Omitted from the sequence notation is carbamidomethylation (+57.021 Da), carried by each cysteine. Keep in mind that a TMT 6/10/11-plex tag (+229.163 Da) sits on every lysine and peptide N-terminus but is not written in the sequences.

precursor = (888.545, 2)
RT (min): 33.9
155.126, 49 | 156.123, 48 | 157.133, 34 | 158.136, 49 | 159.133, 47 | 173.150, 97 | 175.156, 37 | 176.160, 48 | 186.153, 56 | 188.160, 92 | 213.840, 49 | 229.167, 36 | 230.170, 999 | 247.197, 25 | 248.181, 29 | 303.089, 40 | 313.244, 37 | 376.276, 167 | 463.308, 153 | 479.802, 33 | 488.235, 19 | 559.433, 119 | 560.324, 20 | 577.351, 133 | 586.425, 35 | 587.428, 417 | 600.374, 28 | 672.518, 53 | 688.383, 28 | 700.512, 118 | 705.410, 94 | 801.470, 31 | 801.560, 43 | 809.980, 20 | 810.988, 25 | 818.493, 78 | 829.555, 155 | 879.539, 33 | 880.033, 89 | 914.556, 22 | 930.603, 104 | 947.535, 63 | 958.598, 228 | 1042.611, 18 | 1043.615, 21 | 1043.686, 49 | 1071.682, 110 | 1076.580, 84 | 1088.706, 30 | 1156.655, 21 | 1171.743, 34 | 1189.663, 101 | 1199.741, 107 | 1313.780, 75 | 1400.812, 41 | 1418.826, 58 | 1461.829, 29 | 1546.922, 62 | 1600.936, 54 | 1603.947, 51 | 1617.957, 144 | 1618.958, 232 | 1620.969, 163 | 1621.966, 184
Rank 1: KIEELQNSK, near certain, 99%
Mods: only the fixed ones
Bond coverage: 8 of 8
Precursor neutral mass: 1775.075 Da
Stretches of unproven order: none
Fragment matches:
230.170 → tag ion
376.276 → y1
463.308 → y2
479.802 → b4^2
559.433 → a1
560.324 → y3-NH3
577.351 → y3
587.428 → b1
600.374 → b6^2
672.518 → a2
688.383 → y4-NH3
700.512 → b2
705.410 → y4
801.470 → y5-NH3
801.560 → a3
818.493 → y5
829.555 → b3
879.539 → p-H2O^2
880.033 → p-NH3^2
930.603 → a4
947.535 → y6
958.598 → b4
1043.686 → a5
1071.682 → b5
1076.580 → y7
1171.743 → a6
1189.663 → y8
1199.741 → b6
1313.780 → b7
1400.812 → b8

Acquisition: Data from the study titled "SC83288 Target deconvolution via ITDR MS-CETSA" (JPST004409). Source species: Plasmodium falciparum. Target deconvolution of the antimalarial compound SC83288 in live Plasmodium falciparum using isothermal dose-response mass spectrometry cellular thermal shift assay (ITDR-MS-CETSA). Cells were treated with a 10-point drug concentration range plus DMSO, heated at one of four temperatures (37, 50, 55, 60 °C), and the dose series was multiplexed by TMT labelling and split into 20 high-pH fractions per temperature. Live parasite cells treated with SC83288 dose series or DMSO, heat challenged, soluble proteins digested, TMT labelled (DMSO TMT131, highest dose TMT126), pooled, high-pH reversed-phase fractionated into 20 fractions, analysed on Q Exactive. Sample conditions: run type: fraction series; material: live cells; treatment: SC83288 dose series and vehicle (DMSO); thermal challenge temperature: 37 °C; TMT channels: 10-point SC83288 concentration range and DMSO; fraction: 8. Digestion was done with trypsin. Spectra were recorded on Q Exactive using HCD fragmentation.